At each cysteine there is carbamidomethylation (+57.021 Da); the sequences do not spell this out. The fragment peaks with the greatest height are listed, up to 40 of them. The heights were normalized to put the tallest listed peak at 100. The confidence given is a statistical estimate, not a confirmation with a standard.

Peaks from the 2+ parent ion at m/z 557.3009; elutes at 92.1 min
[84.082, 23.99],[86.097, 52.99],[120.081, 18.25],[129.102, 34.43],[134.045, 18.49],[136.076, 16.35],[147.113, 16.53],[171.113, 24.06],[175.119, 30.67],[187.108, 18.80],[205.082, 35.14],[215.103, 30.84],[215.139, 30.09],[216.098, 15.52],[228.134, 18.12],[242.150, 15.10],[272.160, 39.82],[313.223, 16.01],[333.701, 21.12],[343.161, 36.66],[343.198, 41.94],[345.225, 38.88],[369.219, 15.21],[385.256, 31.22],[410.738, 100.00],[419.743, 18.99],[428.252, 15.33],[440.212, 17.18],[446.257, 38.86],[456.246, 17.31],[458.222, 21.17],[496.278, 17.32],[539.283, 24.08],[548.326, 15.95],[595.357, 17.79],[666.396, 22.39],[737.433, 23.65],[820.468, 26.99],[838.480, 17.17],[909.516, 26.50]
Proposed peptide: RVPELAATAAD
Certainty: confident
Modifications: none
Molecular formula: C47H80N14O17
Precursor mass error: +4.2 ppm
Order not shown by the fragments: R1-L5
Peak assignments: 134.05: y(1), 205.08: y(2), 595.36: b(5), 666.40: b(6), 333.70: b(6)(2+), 737.43: b(7), 369.22: b(7)(2+), 838.48: b(8), 419.74: b(8)(2+), 909.52: b(9), 820.47: b(8)-H2O, 410.74: b(8)-H2O(2+), 446.26: b(9)-H2O(2+), 86.10: imm. L/I

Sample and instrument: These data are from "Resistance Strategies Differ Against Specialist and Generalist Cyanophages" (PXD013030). Experimental condition: organism: Synechococcus; treatment: cyanophage infection. The digest was prepared with trypsin. Spectra were acquired by HCD fragmentation; the instrument was Q Exactive.